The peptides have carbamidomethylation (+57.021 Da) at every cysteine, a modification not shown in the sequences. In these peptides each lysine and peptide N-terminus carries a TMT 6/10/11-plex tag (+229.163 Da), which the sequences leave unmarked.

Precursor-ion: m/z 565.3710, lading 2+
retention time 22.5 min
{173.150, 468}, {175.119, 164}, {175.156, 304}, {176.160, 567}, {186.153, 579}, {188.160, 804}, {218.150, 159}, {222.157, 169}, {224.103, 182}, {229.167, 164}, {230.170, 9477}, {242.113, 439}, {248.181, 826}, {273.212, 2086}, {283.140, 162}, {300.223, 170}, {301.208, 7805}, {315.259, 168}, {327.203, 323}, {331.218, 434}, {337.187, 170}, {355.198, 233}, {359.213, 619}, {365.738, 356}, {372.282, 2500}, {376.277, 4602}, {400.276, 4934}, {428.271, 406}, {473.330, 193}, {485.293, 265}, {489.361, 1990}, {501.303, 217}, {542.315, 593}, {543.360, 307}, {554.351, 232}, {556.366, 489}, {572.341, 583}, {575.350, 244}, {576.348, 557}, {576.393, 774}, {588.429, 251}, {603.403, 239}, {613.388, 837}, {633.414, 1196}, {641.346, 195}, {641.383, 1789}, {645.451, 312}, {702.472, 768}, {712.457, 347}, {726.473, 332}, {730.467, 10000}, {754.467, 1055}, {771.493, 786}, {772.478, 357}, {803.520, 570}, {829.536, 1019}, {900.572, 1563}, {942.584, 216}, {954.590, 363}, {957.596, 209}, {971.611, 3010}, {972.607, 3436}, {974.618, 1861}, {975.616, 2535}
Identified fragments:
224.103	int PGS-H2O
230.170	cleaved tag
242.113	int PGS
273.212	a1
301.208	b1
355.198	int PGSI
365.738	y5++
372.282	a2
376.277	y1
400.276	b2
489.361	y2
554.351	b4
556.366	precursor-H2O++
576.393	y3
613.388	a5
633.414	y4
641.383	b5
712.457	y5-H2O
726.473	a6
730.467	y5
754.467	b6
829.536	y6
Top hit: AVPGSIK
Est. probability: 99%
Alternatives: none close
Chemical formula: C46[13C]8H94N10[15N]2O13
Calculated monoisotopic mass: 1128.7272 Da
Matched intensity: 67%
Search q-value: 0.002
Protein: Sphingomyelin phosphodiesterase 3 (Smpd3, O35049)
Location: 198-204
Protein's organism: Rattus norvegicus
Residues whose order the peaks leave open: none

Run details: Species sampled: Rattus norvegicus. Conditions of this sample: material: whole brain. Enzyme: trypsin. Acquisition details: instrument Orbitrap Fusion, fragmentation HCD.